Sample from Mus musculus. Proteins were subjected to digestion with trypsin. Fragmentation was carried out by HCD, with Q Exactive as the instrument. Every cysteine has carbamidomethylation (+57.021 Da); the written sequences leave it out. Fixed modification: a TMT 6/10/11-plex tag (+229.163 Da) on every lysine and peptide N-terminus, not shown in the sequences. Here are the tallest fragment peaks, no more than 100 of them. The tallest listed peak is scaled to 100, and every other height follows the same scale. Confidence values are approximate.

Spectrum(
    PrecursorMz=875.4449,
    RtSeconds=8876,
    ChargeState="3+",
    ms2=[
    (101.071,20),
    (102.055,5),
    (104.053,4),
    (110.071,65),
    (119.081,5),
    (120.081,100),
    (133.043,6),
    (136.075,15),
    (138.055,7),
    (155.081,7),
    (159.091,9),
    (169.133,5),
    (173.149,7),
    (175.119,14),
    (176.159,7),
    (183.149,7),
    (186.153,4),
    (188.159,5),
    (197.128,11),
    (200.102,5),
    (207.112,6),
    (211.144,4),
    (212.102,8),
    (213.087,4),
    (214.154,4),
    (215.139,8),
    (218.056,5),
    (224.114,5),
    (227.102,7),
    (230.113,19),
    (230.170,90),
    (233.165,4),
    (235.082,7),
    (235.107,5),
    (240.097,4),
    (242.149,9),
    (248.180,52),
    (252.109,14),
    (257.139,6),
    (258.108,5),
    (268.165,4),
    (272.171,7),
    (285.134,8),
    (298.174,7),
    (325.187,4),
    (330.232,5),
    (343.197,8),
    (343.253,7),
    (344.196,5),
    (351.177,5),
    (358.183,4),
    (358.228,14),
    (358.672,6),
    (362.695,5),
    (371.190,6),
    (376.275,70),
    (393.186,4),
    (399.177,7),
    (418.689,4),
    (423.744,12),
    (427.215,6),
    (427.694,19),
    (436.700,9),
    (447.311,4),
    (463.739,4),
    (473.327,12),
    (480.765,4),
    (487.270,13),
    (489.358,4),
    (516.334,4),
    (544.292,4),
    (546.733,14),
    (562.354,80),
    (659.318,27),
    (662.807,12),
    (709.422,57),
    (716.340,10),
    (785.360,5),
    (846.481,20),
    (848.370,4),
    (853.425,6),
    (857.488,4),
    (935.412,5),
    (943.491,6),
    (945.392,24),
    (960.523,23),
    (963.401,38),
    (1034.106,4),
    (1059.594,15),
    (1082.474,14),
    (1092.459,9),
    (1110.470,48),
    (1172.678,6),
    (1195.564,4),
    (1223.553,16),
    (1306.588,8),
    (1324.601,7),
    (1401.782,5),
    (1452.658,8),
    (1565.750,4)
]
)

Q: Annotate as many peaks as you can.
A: 376.275 -> y(1), 562.354 -> y(2), 709.422 -> y(3), 846.481 -> y(4), 423.744 -> y(4)++, 960.523 -> y(5), 480.765 -> y(5)++, 1059.594 -> y(6), 1172.678 -> y(7), 1401.782 -> y(9), 358.228 -> b(1), 487.270 -> b(2), 544.292 -> b(3), 659.318 -> b(4), 716.340 -> b(5), 963.401 -> b(7), 1110.470 -> b(8), 1223.553 -> b(9), 1324.601 -> b(10), 1452.658 -> b(11), 1565.750 -> b(12), 943.491 -> y(5)-NH3, 945.392 -> b(7)-H2O, 1092.459 -> b(8)-H2O, 1306.588 -> b(10)-H2O, 330.232 -> a(1), 935.412 -> a(7), 1082.474 -> a(8), 1195.564 -> a(9), 197.128 -> int. IT-H2O, 207.112 -> int. SF-CO, 212.102 -> int. TQ-H2O, 214.154 -> int. QL-CO, 215.139 -> int. IT, 224.114 -> int. NH-CO, 230.113 -> int. TQ, 235.107 -> int. SF, 242.149 -> int. QL, 252.109 -> int. NH, 257.139 -> int. HF-CO, 285.134 -> int. HF, 325.187 -> int. ITQ-H2O, 343.197 -> int. ITQ, 351.177 -> int. VNH, 399.177 -> int. NHF, 101.071 -> Imm-Q, 102.055 -> Imm-E, 110.071 -> Imm-H, 120.081 -> Imm-F, 133.043 -> Imm-C(cam), 159.091 -> Imm-W, 230.170 -> intact tag

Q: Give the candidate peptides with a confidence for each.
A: QEGDGCSFITQLVNHFWK
ID confidence: secure, 99%

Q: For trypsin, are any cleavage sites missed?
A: Count: 0.

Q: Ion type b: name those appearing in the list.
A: b1, b2, b3, b4, b5, b7, b8, b9, b10, b11 and b12.